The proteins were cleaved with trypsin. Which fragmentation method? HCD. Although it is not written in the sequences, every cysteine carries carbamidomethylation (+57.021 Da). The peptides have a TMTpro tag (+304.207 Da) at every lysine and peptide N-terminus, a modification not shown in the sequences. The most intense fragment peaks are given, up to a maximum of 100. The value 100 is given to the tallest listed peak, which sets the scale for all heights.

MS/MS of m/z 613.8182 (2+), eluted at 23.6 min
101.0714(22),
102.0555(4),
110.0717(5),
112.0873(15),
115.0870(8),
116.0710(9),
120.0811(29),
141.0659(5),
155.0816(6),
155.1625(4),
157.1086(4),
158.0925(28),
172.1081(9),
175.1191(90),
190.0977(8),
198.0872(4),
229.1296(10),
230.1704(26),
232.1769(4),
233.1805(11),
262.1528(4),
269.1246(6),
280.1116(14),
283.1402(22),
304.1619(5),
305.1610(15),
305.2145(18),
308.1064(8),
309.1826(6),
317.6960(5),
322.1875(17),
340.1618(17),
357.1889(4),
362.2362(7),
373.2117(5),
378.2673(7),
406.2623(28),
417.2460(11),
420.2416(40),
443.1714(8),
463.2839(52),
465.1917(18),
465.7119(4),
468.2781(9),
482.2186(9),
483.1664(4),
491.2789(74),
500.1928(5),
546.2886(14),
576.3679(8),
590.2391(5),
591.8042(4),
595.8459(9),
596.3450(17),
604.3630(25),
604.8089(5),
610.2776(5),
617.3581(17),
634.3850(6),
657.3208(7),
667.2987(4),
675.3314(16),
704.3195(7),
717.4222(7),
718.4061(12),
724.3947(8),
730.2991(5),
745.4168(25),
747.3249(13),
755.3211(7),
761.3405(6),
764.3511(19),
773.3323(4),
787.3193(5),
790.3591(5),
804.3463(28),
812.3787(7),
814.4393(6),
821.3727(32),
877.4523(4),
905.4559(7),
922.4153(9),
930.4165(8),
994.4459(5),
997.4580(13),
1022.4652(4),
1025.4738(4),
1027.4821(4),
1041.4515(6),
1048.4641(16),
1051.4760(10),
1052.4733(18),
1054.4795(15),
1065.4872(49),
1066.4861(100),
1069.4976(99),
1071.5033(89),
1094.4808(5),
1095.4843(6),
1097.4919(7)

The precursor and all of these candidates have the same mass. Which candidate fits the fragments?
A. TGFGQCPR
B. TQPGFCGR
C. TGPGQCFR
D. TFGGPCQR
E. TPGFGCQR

TGPGQCFR, choice C.

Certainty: 0.99
Peaks accounted for: {"101.0714": "imm(Q)", "112.0873": "imm(R-NH3)", "120.0811": "imm(F)", "157.1086": "y1-H2O", "158.0925": "y1-NH3", "175.1191": "y1", "283.1402": "int(PGQ)", "305.1610": "y2-NH3", "305.2145": "intact tag", "322.1875": "y2", "340.1618": "int(GPGQ)", "378.2673": "a1", "406.2623": "b1", "443.1714": "int(PGQC)", "463.2839": "b2", "465.1917": "y3-NH3", "482.2186": "y3", "590.2391": "int(PGQCF)", "604.8089": "precursor-H2O++", "610.2776": "y4", "617.3581": "b4", "667.2987": "y5", "717.4222": "a5", "745.4168": "b5", "747.3249": "y6-NH3", "764.3511": "y6", "804.3463": "y7-NH3", "821.3727": "y7", "877.4523": "a6", "905.4559": "b6"}